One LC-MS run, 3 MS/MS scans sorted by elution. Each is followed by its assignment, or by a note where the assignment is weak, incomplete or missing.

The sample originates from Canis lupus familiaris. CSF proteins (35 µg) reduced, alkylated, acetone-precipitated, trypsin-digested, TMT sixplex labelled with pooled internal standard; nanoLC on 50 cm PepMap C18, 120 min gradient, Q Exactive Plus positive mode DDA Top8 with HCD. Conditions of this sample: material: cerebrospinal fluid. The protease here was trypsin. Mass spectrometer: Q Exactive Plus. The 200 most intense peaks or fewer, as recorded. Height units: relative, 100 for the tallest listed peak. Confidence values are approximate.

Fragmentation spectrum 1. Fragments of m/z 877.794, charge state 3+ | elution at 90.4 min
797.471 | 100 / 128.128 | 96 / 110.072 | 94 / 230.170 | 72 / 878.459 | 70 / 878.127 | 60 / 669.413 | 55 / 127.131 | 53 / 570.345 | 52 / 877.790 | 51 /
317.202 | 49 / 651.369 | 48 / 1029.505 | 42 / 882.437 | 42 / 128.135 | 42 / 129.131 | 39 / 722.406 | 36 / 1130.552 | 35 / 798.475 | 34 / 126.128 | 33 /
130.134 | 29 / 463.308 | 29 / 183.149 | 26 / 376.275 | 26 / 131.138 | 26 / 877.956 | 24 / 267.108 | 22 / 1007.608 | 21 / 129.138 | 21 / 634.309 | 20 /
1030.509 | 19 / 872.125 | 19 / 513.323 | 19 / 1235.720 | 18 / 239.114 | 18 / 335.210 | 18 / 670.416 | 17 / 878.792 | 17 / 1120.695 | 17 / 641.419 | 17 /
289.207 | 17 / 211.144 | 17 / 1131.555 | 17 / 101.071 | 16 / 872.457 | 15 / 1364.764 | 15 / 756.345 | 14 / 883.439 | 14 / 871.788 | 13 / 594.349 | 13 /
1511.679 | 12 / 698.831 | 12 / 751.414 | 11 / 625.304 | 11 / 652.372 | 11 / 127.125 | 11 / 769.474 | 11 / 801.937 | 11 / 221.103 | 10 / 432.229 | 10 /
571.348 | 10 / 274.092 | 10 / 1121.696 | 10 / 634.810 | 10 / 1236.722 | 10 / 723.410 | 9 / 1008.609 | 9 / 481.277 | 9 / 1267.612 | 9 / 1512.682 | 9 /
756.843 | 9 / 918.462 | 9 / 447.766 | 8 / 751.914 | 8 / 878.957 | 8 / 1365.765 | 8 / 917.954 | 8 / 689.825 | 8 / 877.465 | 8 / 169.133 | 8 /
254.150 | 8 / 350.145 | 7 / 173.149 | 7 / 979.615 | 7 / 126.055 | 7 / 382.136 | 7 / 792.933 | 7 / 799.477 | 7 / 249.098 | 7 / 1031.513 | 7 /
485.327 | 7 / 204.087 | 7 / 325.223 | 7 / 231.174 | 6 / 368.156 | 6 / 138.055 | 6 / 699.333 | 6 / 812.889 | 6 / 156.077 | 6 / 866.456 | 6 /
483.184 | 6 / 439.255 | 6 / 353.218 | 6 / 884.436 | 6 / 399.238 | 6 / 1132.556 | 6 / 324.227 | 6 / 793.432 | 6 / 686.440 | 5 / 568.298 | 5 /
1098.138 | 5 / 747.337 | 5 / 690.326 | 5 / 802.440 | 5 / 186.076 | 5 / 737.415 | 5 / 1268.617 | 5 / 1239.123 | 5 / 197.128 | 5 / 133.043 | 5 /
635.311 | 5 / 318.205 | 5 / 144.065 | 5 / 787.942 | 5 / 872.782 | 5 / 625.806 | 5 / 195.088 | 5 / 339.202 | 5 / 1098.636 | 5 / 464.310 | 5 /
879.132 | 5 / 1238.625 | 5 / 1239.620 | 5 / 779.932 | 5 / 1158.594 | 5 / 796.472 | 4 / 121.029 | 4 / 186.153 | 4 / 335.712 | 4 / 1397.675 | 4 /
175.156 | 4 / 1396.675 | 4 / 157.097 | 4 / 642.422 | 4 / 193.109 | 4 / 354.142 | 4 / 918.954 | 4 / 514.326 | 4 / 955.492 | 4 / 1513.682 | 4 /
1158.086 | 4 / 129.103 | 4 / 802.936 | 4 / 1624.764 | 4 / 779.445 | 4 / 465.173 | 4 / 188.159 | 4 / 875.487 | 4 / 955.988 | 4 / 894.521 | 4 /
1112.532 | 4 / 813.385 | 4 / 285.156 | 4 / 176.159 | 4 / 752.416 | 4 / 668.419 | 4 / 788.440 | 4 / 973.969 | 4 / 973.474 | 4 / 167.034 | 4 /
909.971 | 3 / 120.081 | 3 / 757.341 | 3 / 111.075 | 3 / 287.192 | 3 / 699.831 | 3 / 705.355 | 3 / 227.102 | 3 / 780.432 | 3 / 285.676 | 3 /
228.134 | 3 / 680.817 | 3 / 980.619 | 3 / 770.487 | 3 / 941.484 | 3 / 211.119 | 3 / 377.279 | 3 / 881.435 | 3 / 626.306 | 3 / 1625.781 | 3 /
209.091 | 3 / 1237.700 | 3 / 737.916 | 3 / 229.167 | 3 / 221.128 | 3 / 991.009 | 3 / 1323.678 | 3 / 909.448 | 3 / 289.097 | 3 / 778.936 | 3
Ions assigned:
376.275  y1
463.308  y2
594.349  y3
651.369  y4
722.406  y5
882.437  y6
1029.505  y7
1130.552  y8
1267.612  y9
634.309  y9^2
698.831  y10^2
1511.679  y11
756.345  y11^2
1624.764  y12
812.889  y12^2
917.954  y14^2
1158.086  y19^2
317.202  b1
513.323  b3
570.345  b4
669.413  b5
797.471  b6
894.521  b7
1007.608  b8
1120.695  b9
1235.720  b10
1364.764  b11
751.414  b12^2
801.937  b13^2
955.492  b15^2
991.009  b16^2
1112.532  y8-H2O
625.304  y9-H2O^2
689.825  y10-H2O^2
747.337  y11-H2O^2
909.448  y14-NH3^2
973.474  y15-NH3^2
792.933  b13-H2O^2
289.207  a1
485.327  a3
641.419  a5
769.474  a6
979.615  a8
871.788  precursor-H2O^3
877.790  precursor^3
129.103  VG-CO internal
157.097  VG internal
169.133  PV-CO internal
183.149  PI-CO internal
197.128  PV internal
211.119  HT-CO internal
211.144  PI internal
221.103  HT-H2O internal
228.134  VQ internal
239.114  HT internal
249.098  EH-H2O internal
254.150  PVG internal
267.108  EH internal
285.156  GVQ internal
289.097  C[Carbamidomethyl]AG internal
324.227  PIL internal
339.202  QPI internal
350.145  EHT-H2O internal
353.218  PVGV internal
368.156  EHT internal
382.136  N[Deamidated]EH internal
439.255  PILN[Deamidated] internal
481.277  PVGVQ internal
483.184  N[Deamidated]EHT internal
568.298  PILN[Deamidated]E internal
705.355  PILN[Deamidated]EH internal
101.071  Q immonium
110.072  H immonium
120.081  F immonium
133.043  C(cam) immonium
230.170  intact tag
126.128  reporter ion
127.125  reporter ion
127.131  reporter ion
128.128  reporter ion
128.135  reporter ion
129.131  reporter ion
129.138  reporter ion
130.134  reporter ion
131.138  reporter ion
111.075  H immonium+i
231.174  intact tag+i
318.205  b1+i
377.279  y1+i
464.310  y2+i
514.326  b3+i
571.348  b4+i
625.806  y9-H2O^2+i
626.306  y9-H2O^2+2i
634.810  y9^2+i
635.311  y9^2+2i
642.422  a5+i
652.372  y4+i
670.416  b5+i
690.326  y10-H2O^2+i
699.333  y10^2+i
699.831  y10^2+2i
723.410  y5+i
751.914  b12^2+i
752.416  b12^2+2i
756.843  y11^2+i
757.341  y11^2+2i
793.432  b13-H2O^2+i
798.475  b6+i
799.477  b6+2i
802.440  b13^2+i
802.936  b13^2+2i
813.385  y12^2+i
872.125  precursor-H2O^3+i
872.457  precursor-H2O^3+2i
878.127  precursor^3+i
878.459  precursor^3+2i
878.792  precursor^3+3i
883.439  y6+i
884.436  y6+2i
918.462  y14^2+i
955.988  b15^2+i
973.969  y15-NH3^2+i
980.619  a8+i
1008.609  b8+i
1030.509  y7+i
1031.513  y7+2i
1121.696  b9+i
1131.555  y8+i
1132.556  y8+2i
1158.594  y19^2+i
1236.722  b10+i
1268.617  y9+i
1365.765  b11+i
1512.682  y11+i
1513.682  y11+2i
1625.781  y12+i
Peptide matches: {"[TMT6plex]-SPVGVQPILN[Deamidated]EHTFC[Carbamidomethyl]AGMSK[TMT6plex]": "99%"}
Theoretical neutral mass: 2630.3602 Da
Intensity explained: 87%
Bonds covered: 18 of 19

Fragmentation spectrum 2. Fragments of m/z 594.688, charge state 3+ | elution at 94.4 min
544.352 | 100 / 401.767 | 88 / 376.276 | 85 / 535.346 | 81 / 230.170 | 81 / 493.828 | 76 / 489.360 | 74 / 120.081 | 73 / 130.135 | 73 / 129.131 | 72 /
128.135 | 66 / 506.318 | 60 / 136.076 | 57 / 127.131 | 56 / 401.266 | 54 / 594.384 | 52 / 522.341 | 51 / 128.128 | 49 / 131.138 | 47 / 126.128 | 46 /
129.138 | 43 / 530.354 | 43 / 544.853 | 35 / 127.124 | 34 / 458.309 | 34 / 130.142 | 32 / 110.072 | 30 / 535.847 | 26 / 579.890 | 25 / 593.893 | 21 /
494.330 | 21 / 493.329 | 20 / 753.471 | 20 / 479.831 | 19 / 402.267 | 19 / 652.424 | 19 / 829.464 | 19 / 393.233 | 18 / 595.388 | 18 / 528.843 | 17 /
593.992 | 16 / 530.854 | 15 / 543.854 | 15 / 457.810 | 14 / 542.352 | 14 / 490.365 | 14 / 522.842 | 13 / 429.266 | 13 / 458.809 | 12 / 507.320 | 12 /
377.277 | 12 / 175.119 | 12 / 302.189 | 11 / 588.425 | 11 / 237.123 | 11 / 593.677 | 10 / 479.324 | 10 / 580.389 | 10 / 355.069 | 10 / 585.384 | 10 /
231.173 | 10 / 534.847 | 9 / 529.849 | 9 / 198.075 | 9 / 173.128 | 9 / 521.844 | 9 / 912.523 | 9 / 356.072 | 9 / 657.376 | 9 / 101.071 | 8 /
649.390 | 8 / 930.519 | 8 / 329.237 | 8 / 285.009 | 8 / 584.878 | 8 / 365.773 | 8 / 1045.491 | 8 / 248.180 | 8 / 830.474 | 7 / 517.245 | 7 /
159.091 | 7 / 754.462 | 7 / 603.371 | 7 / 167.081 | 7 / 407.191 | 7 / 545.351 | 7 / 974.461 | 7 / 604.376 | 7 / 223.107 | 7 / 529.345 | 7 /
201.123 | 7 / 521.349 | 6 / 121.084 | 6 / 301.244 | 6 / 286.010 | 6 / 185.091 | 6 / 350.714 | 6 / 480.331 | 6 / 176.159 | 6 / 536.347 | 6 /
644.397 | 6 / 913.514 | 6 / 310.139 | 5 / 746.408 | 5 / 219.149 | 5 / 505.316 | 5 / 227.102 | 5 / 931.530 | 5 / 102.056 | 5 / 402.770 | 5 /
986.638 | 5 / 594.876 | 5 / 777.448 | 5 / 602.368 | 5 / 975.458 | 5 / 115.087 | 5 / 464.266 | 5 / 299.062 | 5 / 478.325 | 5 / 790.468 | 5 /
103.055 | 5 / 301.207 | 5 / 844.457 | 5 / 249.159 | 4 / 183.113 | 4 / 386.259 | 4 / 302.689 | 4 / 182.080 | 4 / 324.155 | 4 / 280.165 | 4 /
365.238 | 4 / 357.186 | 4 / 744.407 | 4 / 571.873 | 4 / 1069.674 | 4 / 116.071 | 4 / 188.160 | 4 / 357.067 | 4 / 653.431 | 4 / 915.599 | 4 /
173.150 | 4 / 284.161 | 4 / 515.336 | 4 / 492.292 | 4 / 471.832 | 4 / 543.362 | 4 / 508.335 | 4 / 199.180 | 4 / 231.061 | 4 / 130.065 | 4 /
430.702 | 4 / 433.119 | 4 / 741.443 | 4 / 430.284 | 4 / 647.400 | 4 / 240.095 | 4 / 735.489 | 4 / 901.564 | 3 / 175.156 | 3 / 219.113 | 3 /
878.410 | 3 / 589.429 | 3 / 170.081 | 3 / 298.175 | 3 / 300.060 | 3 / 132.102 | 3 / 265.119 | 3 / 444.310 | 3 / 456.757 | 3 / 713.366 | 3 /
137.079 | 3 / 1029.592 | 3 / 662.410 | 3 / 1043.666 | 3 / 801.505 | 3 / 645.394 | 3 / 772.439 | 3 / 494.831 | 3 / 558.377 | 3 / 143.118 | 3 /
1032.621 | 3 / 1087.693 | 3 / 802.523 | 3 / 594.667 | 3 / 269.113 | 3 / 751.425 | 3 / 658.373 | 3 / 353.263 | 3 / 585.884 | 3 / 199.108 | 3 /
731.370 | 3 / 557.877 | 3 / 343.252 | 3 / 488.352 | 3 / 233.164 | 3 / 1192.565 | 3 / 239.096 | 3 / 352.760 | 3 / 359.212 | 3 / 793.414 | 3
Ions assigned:
376.276  y1
489.360  y2
652.424  y3
753.471  y4
393.233  b1
506.318  b2
603.371  b3
829.464  b5
930.519  b6
1029.592  b7
365.238  a1
478.325  a2
324.155  PPE internal
102.056  E immonium
136.076  Y immonium
230.170  intact tag
126.128  reporter ion
127.124  reporter ion
127.131  reporter ion
128.128  reporter ion
128.135  reporter ion
129.131  reporter ion
129.138  reporter ion
130.135  reporter ion
130.142  reporter ion
131.138  reporter ion
137.079  Y immonium+i
231.173  intact tag+i
377.277  y1+i
490.365  y2+i
507.320  b2+i
653.431  y3+i
830.474  b5+i
931.530  b6+i
Peptide matches: {"[TMT6plex]-YLPPETVTYLK[TMT6plex]": "99%"}
Theoretical neutral mass: 1781.0381 Da
Intensity explained: 38%
Bonds covered: 9 of 10
Termini: one end was not made by the enzyme

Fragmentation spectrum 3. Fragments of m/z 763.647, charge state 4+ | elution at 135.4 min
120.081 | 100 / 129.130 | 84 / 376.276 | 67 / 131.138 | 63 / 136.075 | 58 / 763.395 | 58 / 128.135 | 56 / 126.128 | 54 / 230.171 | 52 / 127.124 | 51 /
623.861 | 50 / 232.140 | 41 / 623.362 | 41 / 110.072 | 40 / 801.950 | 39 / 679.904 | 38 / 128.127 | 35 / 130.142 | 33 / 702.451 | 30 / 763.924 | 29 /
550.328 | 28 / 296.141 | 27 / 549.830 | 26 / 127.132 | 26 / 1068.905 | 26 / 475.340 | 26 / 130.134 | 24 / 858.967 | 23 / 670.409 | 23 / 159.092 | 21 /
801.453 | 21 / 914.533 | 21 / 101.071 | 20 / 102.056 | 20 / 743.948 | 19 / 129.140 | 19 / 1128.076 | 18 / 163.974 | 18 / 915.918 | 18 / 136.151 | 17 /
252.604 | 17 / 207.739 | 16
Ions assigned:
232.140  y2
702.451  b2
549.830  b6^2
623.362  b7^2
679.904  b8^2
801.453  b10^2
101.071  Q immonium
102.056  E immonium
120.081  F immonium
230.171  intact tag
126.128  reporter ion
127.124  reporter ion
127.132  reporter ion
128.127  reporter ion
128.135  reporter ion
129.130  reporter ion
129.140  reporter ion
130.134  reporter ion
130.142  reporter ion
131.138  reporter ion
550.328  b6^2+i
623.861  b7^2+i
801.950  b10^2+i
Peptide matches: {"[TMT6plex]-K[TMT6plex]DPEGLFLQDNIVAEFSVDEN[Deamidated]GR": "60%", "[TMT6plex]-K[TMT6plex]DPEGLFLQDN[Deamidated]IVAEFSVDENGR": "10%", "other": "30%"}